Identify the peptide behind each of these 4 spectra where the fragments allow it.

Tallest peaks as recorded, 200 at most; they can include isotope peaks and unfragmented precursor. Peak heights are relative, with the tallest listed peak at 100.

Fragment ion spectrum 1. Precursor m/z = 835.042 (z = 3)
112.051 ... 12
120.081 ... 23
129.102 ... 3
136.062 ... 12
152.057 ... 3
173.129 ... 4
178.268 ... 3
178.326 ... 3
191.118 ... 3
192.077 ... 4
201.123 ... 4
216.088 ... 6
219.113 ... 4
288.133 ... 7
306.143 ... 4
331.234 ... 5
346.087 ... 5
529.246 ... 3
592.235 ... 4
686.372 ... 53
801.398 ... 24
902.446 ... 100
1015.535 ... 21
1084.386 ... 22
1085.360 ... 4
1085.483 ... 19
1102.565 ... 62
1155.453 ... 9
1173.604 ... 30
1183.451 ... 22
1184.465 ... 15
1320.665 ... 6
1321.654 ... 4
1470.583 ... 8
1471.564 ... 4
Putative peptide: SKS(+79.97)QDIDDDVFASITDPEEALK
Confidence: toss-up, 50%
Could also be: S(+79.97)KSQDIDDDVFASITDPEEALK, toss-up, 40%
Same sequence; the site is what is uncertain.
Protein's organism: Exaiptasia diaphana
Ion assignments (top candidate): 120.081 F immonium, 129.102 y1-H2O, 173.129 int(SI-CO), 191.118 int(FA-CO), 201.123 int(SI), 219.113 int(FA), 288.133 int(FAS-H2O), 306.143 int(FAS), 331.234 y3, 346.087 int(DDD), 592.235 b10(2+), 686.372 y6, 801.398 y7, 902.446 y8, 1015.535 y9, 1084.386 b9, 1085.483 b10-H3PO4, 1102.565 y10, 1155.453 a10, 1173.604 y11, 1183.451 b10, 1320.665 y12, 1470.583 b13-H2O, 1471.564 b13-NH3

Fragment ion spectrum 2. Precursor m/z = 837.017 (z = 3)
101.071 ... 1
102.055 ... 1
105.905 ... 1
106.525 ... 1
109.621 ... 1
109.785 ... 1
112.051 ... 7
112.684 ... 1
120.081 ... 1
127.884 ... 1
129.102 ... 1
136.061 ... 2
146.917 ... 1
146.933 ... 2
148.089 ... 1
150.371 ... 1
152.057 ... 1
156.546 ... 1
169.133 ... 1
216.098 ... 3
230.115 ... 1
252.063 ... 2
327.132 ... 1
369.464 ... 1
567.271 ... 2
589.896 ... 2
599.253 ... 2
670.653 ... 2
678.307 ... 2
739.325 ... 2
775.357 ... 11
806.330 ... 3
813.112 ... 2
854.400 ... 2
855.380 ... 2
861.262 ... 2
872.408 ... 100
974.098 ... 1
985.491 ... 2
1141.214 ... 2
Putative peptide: TQSYDGTAFEES(+79.97)QLPPGWEMR
Confidence: toss-up, 40%
Could also be: TQS(+79.97)YDGTAFEESQLPPGWEMR, long shot, 30%; TQSYDGT(+79.97)AFEESQLPPGWEMR, long shot, 15%
Same sequence; the site is what is uncertain.
Protein's organism: Exaiptasia diaphana
Ion assignments (top candidate): 101.071 Q immonium, 102.055 E immonium, 120.081 F immonium, 216.098 int(QS), 230.115 b2, 678.307 y5, 775.357 y6, 806.330 b8-H2O, 854.400 y7-H2O, 855.380 y7-NH3, 872.408 y7, 985.491 y8

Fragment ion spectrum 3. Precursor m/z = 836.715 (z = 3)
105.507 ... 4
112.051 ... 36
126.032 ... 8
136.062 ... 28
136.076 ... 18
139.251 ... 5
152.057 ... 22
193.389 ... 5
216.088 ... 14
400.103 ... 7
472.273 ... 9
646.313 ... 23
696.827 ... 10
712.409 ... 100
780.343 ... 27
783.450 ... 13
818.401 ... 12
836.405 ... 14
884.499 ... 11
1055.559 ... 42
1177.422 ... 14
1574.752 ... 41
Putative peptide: HSVSNS(+79.97)WPSDYLGNTAPLVNNR
Confidence: long shot, 30%
Could also be: HS(+79.97)VSNSWPSDYLGNTAPLVNNR, long shot, 30%; HSVS(+79.97)NSWPSDYLGNTAPLVNNR, long shot, 25%
Same sequence; the site is what is uncertain.
Protein's organism: Exaiptasia diaphana
Ion assignments (top candidate): 136.076 Y immonium, 712.409 y6, 780.343 b7-H3PO4, 783.450 y7, 884.499 y8, 1055.559 y10, 1177.422 b10

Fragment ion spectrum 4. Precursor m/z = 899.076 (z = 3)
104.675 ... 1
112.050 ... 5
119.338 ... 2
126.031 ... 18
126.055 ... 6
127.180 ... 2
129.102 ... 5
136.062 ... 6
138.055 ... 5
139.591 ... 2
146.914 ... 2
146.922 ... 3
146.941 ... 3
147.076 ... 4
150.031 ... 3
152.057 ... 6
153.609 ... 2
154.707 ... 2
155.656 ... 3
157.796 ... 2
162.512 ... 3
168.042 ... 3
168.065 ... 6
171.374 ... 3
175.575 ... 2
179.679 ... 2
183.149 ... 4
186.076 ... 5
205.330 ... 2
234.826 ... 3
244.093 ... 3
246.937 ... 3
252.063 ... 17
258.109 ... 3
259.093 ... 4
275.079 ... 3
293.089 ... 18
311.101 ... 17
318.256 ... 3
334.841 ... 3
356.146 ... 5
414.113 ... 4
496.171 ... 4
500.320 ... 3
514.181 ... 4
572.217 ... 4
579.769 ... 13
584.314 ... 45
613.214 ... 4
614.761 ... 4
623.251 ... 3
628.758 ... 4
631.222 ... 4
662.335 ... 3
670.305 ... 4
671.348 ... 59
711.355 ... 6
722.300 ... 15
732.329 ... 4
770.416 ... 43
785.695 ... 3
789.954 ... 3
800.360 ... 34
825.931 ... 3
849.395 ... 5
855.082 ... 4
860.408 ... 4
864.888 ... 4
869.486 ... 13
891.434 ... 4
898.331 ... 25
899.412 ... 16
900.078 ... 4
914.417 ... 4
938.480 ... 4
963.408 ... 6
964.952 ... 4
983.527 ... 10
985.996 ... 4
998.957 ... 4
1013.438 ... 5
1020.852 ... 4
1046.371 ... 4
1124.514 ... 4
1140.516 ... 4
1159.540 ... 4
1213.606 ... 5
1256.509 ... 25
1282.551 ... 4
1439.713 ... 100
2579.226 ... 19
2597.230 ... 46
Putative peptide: KS(+79.97)SRGGS(+79.97)PEPIPEETNVVSPPSQR
Confidence: toss-up, 60%
Could also be: KSS(+79.97)RGGS(+79.97)PEPIPEETNVVSPPSQR, long shot, 25%; KS(+79.97)S(+79.97)RGGSPEPIPEETNVVSPPSQR, long shot, 10%
Same sequence; the site is what is uncertain.
Protein's organism: Exaiptasia diaphana
Ion assignments (top candidate): 259.093 int(EE), 356.146 int(PEE), 572.217 b10(2+), 579.769 b11-H3PO4(2+), 584.314 y5, 628.758 b11(2+), 670.305 int(PEETNV), 671.348 y6, 711.355 y13-H2O(2+), 722.300 b7-H3PO4, 770.416 y7, 864.888 b16-H3PO4(2+), 869.486 y8, 914.417 b17-H3PO4(2+), 938.480 y17(2+), 963.408 b17(2+), 983.527 y9, 1046.371 b9, 1256.509 b11, 1439.713 y13

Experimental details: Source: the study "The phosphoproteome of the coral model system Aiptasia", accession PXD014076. The sample originates from Exaiptasia diaphana. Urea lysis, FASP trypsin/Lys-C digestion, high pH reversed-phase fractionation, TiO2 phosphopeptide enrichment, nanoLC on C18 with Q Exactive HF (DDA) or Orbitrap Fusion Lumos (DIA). Digestion protease: trypsin. The software merged each recognised isotope cluster into one peak at charge 1.